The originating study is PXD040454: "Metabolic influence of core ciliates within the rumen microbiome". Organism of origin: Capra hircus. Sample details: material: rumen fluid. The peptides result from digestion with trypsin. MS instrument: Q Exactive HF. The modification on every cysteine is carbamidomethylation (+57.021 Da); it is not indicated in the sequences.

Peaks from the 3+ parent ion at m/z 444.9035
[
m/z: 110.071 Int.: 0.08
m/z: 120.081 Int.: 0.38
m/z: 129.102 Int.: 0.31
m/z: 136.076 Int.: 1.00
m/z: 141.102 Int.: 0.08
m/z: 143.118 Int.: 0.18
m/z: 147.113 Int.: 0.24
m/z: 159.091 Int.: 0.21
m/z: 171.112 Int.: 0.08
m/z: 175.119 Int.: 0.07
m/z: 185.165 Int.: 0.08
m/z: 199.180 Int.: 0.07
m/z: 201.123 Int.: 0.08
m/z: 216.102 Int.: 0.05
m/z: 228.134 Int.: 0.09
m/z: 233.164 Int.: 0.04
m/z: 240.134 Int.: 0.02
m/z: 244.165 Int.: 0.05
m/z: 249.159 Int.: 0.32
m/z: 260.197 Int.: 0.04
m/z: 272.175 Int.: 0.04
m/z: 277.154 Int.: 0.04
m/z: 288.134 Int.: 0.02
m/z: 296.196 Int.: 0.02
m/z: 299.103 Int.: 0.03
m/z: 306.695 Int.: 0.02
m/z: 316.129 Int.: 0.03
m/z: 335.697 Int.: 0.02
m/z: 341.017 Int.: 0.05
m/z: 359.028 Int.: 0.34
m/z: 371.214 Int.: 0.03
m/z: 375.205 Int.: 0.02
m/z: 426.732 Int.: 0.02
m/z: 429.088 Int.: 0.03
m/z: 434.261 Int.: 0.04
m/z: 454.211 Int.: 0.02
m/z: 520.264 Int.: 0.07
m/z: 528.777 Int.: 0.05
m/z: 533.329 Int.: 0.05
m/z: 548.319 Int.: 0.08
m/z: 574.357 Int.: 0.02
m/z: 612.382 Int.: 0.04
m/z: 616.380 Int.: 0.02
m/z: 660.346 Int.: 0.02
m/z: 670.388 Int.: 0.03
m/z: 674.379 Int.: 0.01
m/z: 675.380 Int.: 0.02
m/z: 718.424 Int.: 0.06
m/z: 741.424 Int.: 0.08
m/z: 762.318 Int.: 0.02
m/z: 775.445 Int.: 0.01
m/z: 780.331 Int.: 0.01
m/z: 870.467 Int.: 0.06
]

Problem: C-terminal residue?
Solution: Lysine (K).

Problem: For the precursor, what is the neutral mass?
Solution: The m/z less the proton mass (1.00728), all multiplied by 3, is 1331.689 Da.

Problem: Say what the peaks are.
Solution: 147.113 (y1 +K); 260.197 (y2 +L); 434.261 (y4 +SS); 533.329 (y5 +V); 670.388 (y6 +H); 335.697 (y6++); 741.424 (y7 +A); 371.214 (y7++); 870.467 (y8 +E); 528.777 (y9++ +W); 277.154 (b2 +YL); 129.102 (y1-H2O); 426.732 (y8-H2O++); 520.264 (y9-NH3++); 249.159 (a2); 201.123 (int SL); 288.134 (int WE-CO); 316.129 (int WE); 110.071 (imm. H); 136.076 (imm. Y); 159.091 (imm. W)

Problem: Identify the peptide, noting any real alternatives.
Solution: YLWEAHVSSLK
Match probability: 0.99

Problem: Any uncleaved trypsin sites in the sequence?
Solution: Count: 0.

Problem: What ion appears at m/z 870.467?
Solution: mz=870.467; ion=y8; description=the last 8 residues (EAHVSSLK), charge 1+

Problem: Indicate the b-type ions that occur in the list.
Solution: b2.

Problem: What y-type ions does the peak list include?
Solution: y1, y2, y4, y5, y6, y7, y8 and y9.